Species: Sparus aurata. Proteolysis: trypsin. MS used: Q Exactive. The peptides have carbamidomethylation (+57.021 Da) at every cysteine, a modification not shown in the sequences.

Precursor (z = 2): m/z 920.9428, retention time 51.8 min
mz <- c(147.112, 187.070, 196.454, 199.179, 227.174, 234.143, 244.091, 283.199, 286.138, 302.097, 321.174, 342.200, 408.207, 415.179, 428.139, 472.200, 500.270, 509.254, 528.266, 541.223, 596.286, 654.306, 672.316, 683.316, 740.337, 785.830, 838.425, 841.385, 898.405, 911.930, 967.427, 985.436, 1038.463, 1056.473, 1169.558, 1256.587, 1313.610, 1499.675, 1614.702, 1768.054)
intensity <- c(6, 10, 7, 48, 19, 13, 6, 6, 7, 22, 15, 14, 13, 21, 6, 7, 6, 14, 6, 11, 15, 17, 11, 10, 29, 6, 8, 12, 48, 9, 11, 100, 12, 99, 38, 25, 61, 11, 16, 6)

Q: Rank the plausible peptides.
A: LLDGEGSLASGTGSSTSSSK (confidence 99%)

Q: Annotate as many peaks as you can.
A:
  147.112 y1
  234.143 y2
  321.174 y3
  408.207 y4
  509.254 y5
  596.286 y6
  683.316 y7
  740.337 y8
  841.385 y9
  898.405 y10
  985.436 y11
  1056.473 y12
  1169.558 y13
  1256.587 y14
  1313.610 y15
  1499.675 y17
  1614.702 y18
  227.174 b2
  342.200 b3
  528.266 b5
  672.316 b7
  967.427 y11-H2O
  1038.463 y12-H2O
  654.306 b7-H2O
  838.425 b9-H2O
  199.179 a2
  500.270 a5
  911.930 precursor-H2O++
  187.070 int. GE
  244.091 int. GEG
  286.138 int. LDG
  302.097 int. DGE
  415.179 int. LDGE

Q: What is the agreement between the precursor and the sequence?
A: The m/z calculates to 920.9422, so the error is +0.7 ppm.

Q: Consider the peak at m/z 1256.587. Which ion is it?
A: Ion y14 is the peak at m/z 1256.587: the last 14 residues (SLASGTGSSTSSSK), charge 1+.

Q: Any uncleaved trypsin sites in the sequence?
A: Zero missed sites.